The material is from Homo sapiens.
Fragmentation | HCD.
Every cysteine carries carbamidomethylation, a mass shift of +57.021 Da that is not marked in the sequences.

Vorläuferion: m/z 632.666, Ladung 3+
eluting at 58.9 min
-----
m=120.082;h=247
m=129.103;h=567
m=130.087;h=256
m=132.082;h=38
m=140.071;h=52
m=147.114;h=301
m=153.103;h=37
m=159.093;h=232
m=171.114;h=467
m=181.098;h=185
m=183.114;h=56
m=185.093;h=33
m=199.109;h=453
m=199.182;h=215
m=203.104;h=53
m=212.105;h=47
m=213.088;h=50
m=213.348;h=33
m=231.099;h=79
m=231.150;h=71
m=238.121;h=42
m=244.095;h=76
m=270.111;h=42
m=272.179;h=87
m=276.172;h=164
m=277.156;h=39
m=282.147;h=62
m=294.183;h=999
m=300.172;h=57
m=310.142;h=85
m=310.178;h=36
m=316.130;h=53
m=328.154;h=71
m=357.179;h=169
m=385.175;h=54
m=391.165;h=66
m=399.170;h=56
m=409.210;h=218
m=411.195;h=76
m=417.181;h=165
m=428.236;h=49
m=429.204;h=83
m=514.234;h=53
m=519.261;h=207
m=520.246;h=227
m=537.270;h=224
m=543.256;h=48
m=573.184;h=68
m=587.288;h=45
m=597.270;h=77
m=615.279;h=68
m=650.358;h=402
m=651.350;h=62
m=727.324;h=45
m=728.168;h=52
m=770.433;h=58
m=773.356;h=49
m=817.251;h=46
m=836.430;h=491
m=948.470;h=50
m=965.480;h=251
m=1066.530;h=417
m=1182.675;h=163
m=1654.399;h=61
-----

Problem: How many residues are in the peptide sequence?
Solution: The peptide has 15 residues.

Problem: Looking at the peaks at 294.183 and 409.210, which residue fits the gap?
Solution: A gap of 115.027 fits aspartate (D), residue mass 115.027.

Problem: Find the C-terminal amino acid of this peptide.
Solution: Lysine, symbol K.

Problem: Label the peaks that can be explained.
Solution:
147.114 y1 +K
294.183 y2 +F
409.210 y3 +D
537.270 y4 +Q
650.358 y5 +I
836.430 y6 +W
965.480 y7 +E
1066.530 y8 +T
185.093 b2 +PS
129.103 y1-18
130.087 y1-17
276.172 y2-18
277.156 y2-17
519.261 y4-18
520.246 y4-17
171.114 int TP-28
181.098 int TP-18
199.109 int TP
203.104 int TE-28
213.088 int TE-18
231.099 int TE
244.095 int QD
272.179 int WI-28
300.172 int WI
310.142 int PTE-18
316.130 int EW
328.154 int PTE
357.179 int IQD
391.165 int QDF
399.170 int TEW-18
417.181 int TEW
429.204 int TPTE
514.234 int PTEW
543.256 int WIQD
120.082 imm F
159.093 imm W

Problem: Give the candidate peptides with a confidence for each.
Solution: PSYKRTPTEWIQDFK (confident)

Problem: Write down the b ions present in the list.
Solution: b2.

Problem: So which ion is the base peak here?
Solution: The signal at m/z 294.183 corresponds to y2, namely the last 2 residues (FK), charge 1+.

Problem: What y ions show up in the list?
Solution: y1, y2, y3, y4, y5, y6, y7 and y8.